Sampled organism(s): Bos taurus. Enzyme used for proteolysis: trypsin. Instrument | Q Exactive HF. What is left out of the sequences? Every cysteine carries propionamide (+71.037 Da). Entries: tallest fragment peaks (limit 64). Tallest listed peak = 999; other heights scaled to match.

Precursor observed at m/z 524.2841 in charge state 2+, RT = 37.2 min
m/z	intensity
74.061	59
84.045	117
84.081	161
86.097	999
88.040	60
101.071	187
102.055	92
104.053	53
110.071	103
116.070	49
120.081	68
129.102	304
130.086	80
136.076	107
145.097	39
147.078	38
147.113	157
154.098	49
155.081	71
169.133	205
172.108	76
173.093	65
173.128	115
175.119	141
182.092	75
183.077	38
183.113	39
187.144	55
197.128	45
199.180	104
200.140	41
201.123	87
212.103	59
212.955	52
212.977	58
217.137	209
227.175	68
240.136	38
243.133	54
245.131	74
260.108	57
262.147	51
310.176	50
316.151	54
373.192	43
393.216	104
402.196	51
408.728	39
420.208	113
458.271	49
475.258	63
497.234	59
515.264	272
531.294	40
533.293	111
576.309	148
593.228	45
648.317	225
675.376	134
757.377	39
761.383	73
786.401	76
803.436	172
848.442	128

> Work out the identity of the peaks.
y1: 175.119
y2: 262.147
y4: 475.258
y5: 576.309
y6: 675.376
y7: 803.436
b2: 245.131
b3: 373.192
y7-NH3: 786.401
y7-H2O++: 393.216
a2: 217.137
internal-TNVS: 402.196
T immonium: 74.061
Q-NH3 immonium: 84.045
L/I immonium: 86.097
Q immonium: 101.071
M immonium: 104.053

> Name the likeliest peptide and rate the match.
LMQVTNVSR [0.99]